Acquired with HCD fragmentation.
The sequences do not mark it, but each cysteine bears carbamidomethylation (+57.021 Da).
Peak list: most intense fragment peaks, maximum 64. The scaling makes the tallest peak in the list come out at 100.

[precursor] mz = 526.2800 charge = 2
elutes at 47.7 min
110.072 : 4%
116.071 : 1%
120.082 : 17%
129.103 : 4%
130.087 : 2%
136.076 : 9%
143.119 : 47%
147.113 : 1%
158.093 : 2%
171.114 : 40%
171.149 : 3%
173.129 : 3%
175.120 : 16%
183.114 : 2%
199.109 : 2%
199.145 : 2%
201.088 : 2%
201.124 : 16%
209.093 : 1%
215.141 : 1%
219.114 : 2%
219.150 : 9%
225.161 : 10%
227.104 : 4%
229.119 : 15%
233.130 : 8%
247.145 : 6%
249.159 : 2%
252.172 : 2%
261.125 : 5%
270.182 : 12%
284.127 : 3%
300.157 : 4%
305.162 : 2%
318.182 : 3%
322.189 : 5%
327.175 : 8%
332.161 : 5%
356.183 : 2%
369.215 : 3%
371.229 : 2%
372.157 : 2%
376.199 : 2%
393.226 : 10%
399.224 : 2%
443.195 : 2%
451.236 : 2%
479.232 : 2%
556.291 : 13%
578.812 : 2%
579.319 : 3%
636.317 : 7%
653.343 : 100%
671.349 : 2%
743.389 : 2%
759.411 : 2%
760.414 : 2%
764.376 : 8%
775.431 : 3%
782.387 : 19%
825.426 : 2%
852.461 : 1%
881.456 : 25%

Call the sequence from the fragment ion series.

Charge 2+ and m/z 526.2800 put the neutral mass of the precursor at 1050.545 Da.

Start at 19.018 (water plus a proton) and follow the y series from the C-terminus:
y1 175.120: +156.102 = R
y2 322.189: +147.069 = F
y3 393.226: +71.037 = A
y4 556.291: +163.065 = Y
y5 653.343: +97.052 = P
y6 782.387: +129.044 = E
y7 881.456: +99.069 = V
From the final y ion to the full peptide (MH+): 170.10 = possibly A + V, or G + L/I

b ladder from the N-terminus, baseline proton = 1.007:
b2 171.114: +170.107 = possibly A + V, or G + L/I
b3 270.182: +99.068 = V
b4 399.224: +129.042 = E

From these steps alone: {170.107}VEPYAFR.

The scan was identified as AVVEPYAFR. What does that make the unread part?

170.107 Da is AV, whose residues add up to 170.106.
The whole peptide comes to 1050.550 Da, against 1050.545 measured.

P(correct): 90%
Fragment ions:
* 175.120 = y1
* 322.189 = y2
* 393.226 = y3
* 556.291 = y4
* 653.343 = y5
* 327.175 = y5(2+)
* 782.387 = y6
* 881.456 = y7
* 171.114 = b2
* 270.182 = b3
* 399.224 = b4
* 158.093 = y1-NH3
* 305.162 = y2-NH3
* 376.199 = y3-NH3
* 636.317 = y5-NH3
* 764.376 = y6-H2O
* 252.172 = b3-H2O
* 143.119 = a2
* 371.229 = a4
* 171.149 = VV-CO internal
* 199.109 = EP-CO internal
* 199.145 = VV internal
* 201.124 = VE-CO internal
* 209.093 = EP-H2O internal
* 219.114 = AF internal
* 227.104 = EP internal
* 229.119 = VE internal
* 233.130 = PY-CO internal
* 261.125 = PY internal
* 332.161 = PYA internal
* 479.232 = PYAF internal
* 120.082 = immonium F
* 136.076 = immonium Y